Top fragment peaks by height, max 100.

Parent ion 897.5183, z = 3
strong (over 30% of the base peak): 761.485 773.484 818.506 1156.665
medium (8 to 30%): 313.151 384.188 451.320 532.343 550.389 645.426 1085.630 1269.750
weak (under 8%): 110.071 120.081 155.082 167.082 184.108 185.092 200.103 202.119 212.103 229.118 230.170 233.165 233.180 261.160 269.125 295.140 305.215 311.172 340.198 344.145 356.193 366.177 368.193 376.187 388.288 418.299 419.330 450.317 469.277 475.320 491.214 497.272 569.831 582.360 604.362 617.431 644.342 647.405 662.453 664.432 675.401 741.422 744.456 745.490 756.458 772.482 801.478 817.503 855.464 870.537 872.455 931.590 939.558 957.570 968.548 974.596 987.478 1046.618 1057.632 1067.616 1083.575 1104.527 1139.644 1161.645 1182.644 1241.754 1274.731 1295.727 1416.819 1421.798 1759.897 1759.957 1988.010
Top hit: (+304.21)-LNLQPSQAIFLDDLGPNVK(+304.21)
How sure: 99%
Formula: C110[13C]14H202N26[15N]4O35
Calculated mass: 2689.5300 Da
Mass error: +1.1 ppm
Intensity explained: 88%
Precursor neutral mass: 2689.533 Da
Peak identities: b4 (773.484) | b8 (1156.665) | y5 (818.506) | y4 (761.485) | y1 (451.320) | b3 (645.426) | internal PSQA (384.188) | b9 (1269.750) | y2 (550.389) | internal QPS (313.151) | b2 (532.343) | b7 (1085.630) | imm. F (120.081) | internal QPS-H2O (295.140) | a4 (745.490) | b6 (957.570) | y3 (664.432) | y8 (1161.645) | y6 (931.590) | b7-H2O (1067.616) | b1 (418.299) | internal PN (212.103) | internal PSQAI (497.272) | internal FLDD (491.214) | internal IF-CO (233.165) | internal IF (261.160) | y7 (1046.618) | cleaved tag (305.215) | b8-NH3 (1139.644) | b10 (1416.819) | b6-H2O (939.558) | internal PSQAIF (644.342) | y10 (1421.798) | y9 (1274.731) | a3 (617.431) | internal LDD (344.145) | y5-NH3 (801.478) | y4-NH3 (744.456) | b4-NH3 (756.458) | b5 (870.537) | internal PN-CO (184.108) | internal FLD (376.187) | internal PS (185.092) | internal GPN (269.125) | y3-NH3 (647.405) | internal GPNV (368.193) | internal PS-H2O (167.082) | internal PNV (311.172) | internal QA (200.103) | internal NLQ (356.193) | a7 (1057.632) | internal GP (155.082) | a9 (1241.754) | b13 (1759.957) | internal LD (229.118)

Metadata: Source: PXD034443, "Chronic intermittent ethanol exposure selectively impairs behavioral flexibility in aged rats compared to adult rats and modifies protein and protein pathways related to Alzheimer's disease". Taxon: Rattus norvegicus. Experimental condition: material: hippocampus; time: young adult (8 weeks old at start); tmt mix: ethanol gavage and water gavage rats; fraction: 9. Proteolysis was carried out with trypsin. Acquired on Q Exactive HF.